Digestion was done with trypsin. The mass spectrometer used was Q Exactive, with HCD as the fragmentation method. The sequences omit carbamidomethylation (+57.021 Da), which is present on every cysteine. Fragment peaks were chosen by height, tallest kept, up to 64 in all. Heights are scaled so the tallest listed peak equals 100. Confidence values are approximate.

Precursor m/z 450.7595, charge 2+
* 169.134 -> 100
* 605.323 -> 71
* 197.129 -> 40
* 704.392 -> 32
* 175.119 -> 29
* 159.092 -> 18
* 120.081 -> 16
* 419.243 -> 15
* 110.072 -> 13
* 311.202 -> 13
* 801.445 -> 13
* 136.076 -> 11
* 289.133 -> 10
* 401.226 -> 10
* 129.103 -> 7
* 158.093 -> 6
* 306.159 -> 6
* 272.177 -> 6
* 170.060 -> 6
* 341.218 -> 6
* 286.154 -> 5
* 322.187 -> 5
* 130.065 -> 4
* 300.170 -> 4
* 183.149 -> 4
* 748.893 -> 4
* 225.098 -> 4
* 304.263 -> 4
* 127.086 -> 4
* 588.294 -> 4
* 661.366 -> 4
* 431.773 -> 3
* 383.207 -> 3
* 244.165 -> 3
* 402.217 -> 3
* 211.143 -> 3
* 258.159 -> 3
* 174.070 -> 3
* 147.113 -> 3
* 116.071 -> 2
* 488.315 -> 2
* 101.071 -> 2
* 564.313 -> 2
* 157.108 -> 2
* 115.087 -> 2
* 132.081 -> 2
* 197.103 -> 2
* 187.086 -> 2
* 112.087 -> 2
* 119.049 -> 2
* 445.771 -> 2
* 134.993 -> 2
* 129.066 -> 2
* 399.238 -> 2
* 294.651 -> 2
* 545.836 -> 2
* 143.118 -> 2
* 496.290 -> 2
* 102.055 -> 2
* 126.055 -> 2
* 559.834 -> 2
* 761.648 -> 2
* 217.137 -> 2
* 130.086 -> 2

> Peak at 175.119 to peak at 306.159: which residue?
The residue matching the gap of 131.040 is methionine (M), residue mass 131.040.

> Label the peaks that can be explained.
[(112.087, "Imm-R-17"), (157.108, "y1-18"), (158.093, "y1-17"), (159.092, "Imm-W"), (169.134, "a2"), (175.119, "y1"), (197.129, "b2"), (258.159, "internal VW-28"), (272.177, "internal WL-28"), (286.154, "internal VW"), (289.133, "y2-17"), (294.651, "y4-17^2"), (300.170, "internal WL"), (306.159, "y2"), (383.207, "internal PVW"), (399.238, "internal VWL"), (401.226, "y6^2"), (402.217, "y3-17"), (419.243, "y3"), (496.290, "internal PVWL"), (588.294, "y4-17"), (605.323, "y4"), (704.392, "y5"), (801.445, "y6")]

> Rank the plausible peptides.
VPVWLMR [99%]

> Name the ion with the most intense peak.
At m/z 169.134: a2, corresponding to the first 2 residues (VP), charge 1+, minus CO.

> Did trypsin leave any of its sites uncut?
None.